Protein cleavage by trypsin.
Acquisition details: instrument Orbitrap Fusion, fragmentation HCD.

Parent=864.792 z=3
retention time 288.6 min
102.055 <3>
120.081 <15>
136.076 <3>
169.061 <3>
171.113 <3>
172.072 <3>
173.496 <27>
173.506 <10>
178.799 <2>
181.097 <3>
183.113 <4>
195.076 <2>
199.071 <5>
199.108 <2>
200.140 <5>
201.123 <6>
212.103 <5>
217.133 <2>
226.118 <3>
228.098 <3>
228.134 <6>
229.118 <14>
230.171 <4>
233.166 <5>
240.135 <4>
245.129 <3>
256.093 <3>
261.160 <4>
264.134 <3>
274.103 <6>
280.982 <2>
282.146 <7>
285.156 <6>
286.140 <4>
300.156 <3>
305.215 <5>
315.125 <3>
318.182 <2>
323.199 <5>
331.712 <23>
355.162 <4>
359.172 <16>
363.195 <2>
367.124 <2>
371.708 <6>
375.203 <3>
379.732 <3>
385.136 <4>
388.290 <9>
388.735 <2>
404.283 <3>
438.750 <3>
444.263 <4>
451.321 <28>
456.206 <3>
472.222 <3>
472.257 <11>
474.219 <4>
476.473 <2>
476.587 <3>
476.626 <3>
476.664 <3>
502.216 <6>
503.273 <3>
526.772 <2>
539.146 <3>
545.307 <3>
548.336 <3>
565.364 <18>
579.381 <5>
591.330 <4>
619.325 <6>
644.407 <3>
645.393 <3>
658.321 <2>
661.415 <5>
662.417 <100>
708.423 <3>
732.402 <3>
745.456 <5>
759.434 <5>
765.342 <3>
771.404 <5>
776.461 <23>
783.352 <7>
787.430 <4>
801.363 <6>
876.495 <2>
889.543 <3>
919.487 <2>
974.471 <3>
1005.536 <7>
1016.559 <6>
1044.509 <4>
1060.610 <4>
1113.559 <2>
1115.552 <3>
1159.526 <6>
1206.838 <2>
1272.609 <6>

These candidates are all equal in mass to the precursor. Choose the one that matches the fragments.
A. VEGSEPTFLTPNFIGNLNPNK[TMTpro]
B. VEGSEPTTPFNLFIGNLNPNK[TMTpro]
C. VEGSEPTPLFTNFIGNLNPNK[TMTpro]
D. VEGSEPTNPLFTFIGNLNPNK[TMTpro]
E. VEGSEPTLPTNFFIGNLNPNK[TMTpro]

Chosen: B (VEGSEPTTPFNLFIGNLNPNK[TMTpro]). b and y ions with a match: 12 for A, 14 for B, 12 for C, 12 for D and 12 for E.

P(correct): 99%
Fragment ions: 451.321: y1, 565.364: y2, 662.417: y3, 331.712: y3^2+, 776.461: y4, 388.735: y4^2+, 889.543: y5, 1060.610: y7, 229.118: b2, 286.140: b3, 502.216: b5, 801.363: b8, 1159.526: b11, 1272.609: b12, 548.336: y2-NH3, 644.407: y3-H2O, 645.393: y3-NH3, 323.199: y3-NH3^2+, 759.434: y4-NH3, 355.162: b4-H2O, 783.352: b8-H2O, 201.123: a2, 474.219: a5, 171.113: int(IG), 172.072: int(GN), 181.097: int(PT-H2O), 199.108: int(PT), 200.140: int(NL-CO), 212.103: int(NP), 217.133: int(PF-CO), 228.134: int(NL), 233.166: int(LF-CO), 245.129: int(PF), 256.093: int(EGS-H2O), 261.160: int(LF), 274.103: int(EGS), 282.146: int(PTT-H2O), 285.156: int(IGN), 300.156: int(PTT), 318.182: int(FIG), 359.172: int(PFN), 375.203: int(FNL), 472.257: int(PFNL), 619.325: int(PFNLF), 658.321: int(PTTPFN), 102.055: imm(E), 120.081: imm(F), 305.215: whole tag